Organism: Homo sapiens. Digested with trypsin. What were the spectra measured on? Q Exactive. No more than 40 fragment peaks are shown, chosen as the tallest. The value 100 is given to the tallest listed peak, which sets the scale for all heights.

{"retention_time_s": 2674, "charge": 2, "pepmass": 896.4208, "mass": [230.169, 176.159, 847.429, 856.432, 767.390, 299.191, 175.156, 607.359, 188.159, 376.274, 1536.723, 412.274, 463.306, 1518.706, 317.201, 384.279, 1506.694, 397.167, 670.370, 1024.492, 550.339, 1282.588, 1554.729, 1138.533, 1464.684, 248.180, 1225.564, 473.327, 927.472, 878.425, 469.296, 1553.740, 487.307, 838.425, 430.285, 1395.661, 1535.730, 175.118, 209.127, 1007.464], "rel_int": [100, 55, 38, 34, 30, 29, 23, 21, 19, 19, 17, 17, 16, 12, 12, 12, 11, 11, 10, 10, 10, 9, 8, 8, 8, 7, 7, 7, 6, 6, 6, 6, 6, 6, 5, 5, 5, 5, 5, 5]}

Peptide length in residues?
It contains 12 residues.

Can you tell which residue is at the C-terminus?
K, lysine.

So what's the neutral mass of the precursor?
1790.827 Da, from (m/z − 1.00728) × 2.

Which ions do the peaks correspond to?
* 376.27 = y1 +K[+229.1629]
* 463.31 = y2 +S
* 550.34 = y3 +S
* 607.36 = y4 +G
* 767.39 = y5 +C[+57.0215]
* 1024.49 = y7 +QE
* 1138.53 = y8 +N
* 1225.56 = y9 +S
* 1282.59 = y10 +G
* 1395.66 = y11 +L
* 397.17 = b1 +[+229.1629]-S[+79.9663]
* 878.43 = y6-H2O
* 1007.46 = y7-NH3
* 412.27 = b2-H3PO4
* 469.30 = b3-H3PO4
* 670.37 = b5-H3PO4
* 927.47 = b7-H3PO4
* 847.43 = prec-H3PO4²⁺
* 230.17 = cleaved tag

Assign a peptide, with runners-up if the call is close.
[+229.1629]-S[+79.9663]LGSNQEC[+57.0215]GSSK[+229.1629] (prob. 0.98)

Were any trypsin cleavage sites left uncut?
There are none.

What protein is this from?
[F-actin]-monooxygenase MICAL2 (MICAL2, O94851), residues 696 to 707.

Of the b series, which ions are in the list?
b1.

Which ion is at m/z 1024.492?
The peak at m/z 1024.492 comes from y7, that is, the last 7 residues (QECGSSK), charge 1+.